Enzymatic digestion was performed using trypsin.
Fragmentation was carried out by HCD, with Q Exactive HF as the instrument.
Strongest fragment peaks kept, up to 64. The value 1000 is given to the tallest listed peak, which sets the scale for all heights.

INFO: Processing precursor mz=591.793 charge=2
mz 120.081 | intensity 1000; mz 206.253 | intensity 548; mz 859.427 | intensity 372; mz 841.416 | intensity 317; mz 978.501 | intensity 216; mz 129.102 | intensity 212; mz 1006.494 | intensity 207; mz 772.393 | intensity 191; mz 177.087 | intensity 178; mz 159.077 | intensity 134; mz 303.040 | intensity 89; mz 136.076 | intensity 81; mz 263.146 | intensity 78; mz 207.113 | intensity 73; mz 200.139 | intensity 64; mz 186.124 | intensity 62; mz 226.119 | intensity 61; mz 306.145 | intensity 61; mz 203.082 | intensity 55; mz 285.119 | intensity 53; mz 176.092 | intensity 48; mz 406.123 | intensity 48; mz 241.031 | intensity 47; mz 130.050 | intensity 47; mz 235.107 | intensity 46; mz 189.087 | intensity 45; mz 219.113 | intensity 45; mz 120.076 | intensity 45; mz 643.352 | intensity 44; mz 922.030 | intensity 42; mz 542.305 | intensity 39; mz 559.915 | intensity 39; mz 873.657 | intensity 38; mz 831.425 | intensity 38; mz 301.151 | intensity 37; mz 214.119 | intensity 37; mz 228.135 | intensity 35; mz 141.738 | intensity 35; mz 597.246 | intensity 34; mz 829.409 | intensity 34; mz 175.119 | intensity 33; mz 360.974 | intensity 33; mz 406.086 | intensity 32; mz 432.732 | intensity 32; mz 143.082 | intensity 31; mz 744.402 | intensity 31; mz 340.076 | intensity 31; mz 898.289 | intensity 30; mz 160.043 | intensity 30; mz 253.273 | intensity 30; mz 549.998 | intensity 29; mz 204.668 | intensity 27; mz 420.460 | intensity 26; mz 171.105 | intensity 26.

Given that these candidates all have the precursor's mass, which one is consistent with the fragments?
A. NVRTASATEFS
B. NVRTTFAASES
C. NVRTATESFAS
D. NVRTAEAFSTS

Candidate C, NVRTATESFAS. How many b and y ions does each candidate match? 2 for A, 1 for B, 7 for C and 2 for D.

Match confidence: secure
Peak labels: F immonium (120.081), y2-H2O (159.077), y2 (177.087), a2 (186.124), internal SF-CO (207.113), b2 (214.119), internal FA (219.113), internal SF (235.107), y3-H2O (306.145), b5 (542.305), b6 (643.352), a7 (744.402), b7 (772.393), b8-H2O (841.416), b8 (859.427), a9 (978.501), b9 (1006.494)